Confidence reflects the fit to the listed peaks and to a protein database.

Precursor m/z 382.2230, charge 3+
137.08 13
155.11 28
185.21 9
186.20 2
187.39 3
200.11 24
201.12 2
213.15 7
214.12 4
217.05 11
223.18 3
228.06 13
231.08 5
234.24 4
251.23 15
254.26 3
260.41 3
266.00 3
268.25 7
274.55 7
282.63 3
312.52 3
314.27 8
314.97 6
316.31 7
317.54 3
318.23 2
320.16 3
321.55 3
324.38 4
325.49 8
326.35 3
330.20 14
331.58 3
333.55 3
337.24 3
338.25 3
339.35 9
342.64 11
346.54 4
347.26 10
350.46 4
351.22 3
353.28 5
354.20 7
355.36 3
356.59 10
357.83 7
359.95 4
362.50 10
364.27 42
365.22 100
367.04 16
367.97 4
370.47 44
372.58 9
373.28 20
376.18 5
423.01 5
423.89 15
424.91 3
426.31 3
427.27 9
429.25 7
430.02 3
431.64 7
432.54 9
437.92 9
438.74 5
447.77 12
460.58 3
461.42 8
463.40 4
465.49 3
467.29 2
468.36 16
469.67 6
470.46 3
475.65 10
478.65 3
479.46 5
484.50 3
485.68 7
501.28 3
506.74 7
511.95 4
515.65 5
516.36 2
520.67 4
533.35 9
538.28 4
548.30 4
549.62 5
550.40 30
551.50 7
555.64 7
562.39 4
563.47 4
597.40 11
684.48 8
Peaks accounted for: 155.11 [y1 +K(+8.01)]; 254.26 [y2 +V]; 353.28 [y3 +V]; 468.36 [y4 +D]; 597.40 [y5 +E]; 684.48 [y6 +S]; 342.64 [y6²⁺]; 447.77 [y8²⁺ +PL]; 251.23 [b2 +NK(+8.01)]; 461.42 [b4 +PL]; 548.30 [b5 +S]; 339.35 [b6²⁺ +E]; 137.08 [y1-H2O]; 330.20 [b3-H2O or b6-H2O²⁺]
Ranked matches: {"NK(+8.01)PLSEDVVK(+8.01)": "99%"}
Modified residues: a heavy SILAC label on K2 and a heavy SILAC label on K10
Calculated mass: 1143.6470 Da
Matched intensity: 18%
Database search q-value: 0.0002
Source protein: NADPH-dependent oxidoreductase (nfrA, Q99WJ6)
Position in protein: 20-29
Organism: Staphylococcus aureus
Neutral mass: 1143.647 Da
Residues whose order the peaks leave open: N1-K2, P3-L4

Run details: The material is from Staphylococcus aureus subsp. aureus str. Newman. Enzymatic digestion was performed using trypsin. Which fragmentation method? CID. Fragments were measured at unit resolution, so match them within 0.5 m/z.